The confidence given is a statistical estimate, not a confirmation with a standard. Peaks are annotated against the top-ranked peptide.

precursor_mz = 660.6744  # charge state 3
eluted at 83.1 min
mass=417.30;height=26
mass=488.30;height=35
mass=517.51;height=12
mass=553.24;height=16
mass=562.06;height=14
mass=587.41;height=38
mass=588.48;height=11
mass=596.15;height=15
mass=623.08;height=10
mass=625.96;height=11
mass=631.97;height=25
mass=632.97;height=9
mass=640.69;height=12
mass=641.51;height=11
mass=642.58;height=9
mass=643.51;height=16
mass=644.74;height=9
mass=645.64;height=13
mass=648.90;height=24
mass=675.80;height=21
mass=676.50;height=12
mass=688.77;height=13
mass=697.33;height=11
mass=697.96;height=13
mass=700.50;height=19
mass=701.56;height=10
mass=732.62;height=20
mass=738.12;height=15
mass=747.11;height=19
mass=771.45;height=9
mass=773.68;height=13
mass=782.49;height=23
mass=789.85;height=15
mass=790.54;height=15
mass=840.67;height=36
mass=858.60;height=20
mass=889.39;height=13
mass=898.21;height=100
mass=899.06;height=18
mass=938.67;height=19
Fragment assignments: none made
Likeliest peptide: no peptide assigned
Neutral mass: 1979.001 Da

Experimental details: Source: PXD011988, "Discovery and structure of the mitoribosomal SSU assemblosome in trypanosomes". The sample was sourced from Trypanosoma brucei brucei TREU927. The sample: strain: TREU927; material: affinity-purified mitoribosomal small subunit assembly intermediate. Digestion: trypsin. Data were collected on LTQ Orbitrap Elite. Low-resolution MS/MS; allow 0.5 m/z on fragment masses.